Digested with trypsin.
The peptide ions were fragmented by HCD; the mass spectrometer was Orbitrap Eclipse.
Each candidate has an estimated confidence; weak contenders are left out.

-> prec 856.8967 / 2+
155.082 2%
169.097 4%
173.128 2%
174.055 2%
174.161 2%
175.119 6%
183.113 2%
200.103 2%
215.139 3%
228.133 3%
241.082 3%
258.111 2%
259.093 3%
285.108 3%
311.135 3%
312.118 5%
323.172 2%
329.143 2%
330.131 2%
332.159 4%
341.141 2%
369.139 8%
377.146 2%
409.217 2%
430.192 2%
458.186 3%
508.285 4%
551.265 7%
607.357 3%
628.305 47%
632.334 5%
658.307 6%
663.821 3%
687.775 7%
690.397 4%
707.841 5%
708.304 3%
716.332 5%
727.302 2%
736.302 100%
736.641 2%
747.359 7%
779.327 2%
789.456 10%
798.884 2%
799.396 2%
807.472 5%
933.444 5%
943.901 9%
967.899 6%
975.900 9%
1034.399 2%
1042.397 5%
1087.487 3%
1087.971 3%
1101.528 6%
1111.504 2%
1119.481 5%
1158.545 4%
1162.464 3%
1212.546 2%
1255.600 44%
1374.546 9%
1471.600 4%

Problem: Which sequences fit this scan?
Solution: EEAGAPGPAWDESQLR
Reliability: 0.99

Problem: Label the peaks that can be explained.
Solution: 175.119 (y1); 200.103 (internal-AGA); 241.082 (b2-18); 259.093 (b2); 312.118 (b3-18); 323.172 (internal-APGP); 329.143 (internal-EAGA); 330.131 (b3); 369.139 (b4-18); 430.192 (a5); 458.186 (b5); 551.265 (y9^2); 628.305 (y11^2); 632.334 (y5); 663.821 (y12^2); 747.359 (y6); 933.444 (y7); 1101.528 (y9); 1158.545 (y10); 1255.600 (y11)

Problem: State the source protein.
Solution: Hypoxia-inducible factor 1-alpha inhibitor (A0A8C2MPU8), residues 18 to 33.

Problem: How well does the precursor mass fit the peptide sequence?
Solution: Calculated m/z: 856.8974; error: -0.8 ppm.

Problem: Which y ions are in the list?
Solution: y1, y5, y6, y7, y9, y10, y11 and y12.

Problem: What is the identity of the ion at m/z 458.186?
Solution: The ion b5 gives the peak at m/z 458.186; it corresponds to the first 5 residues (EEAGA), charge 1+.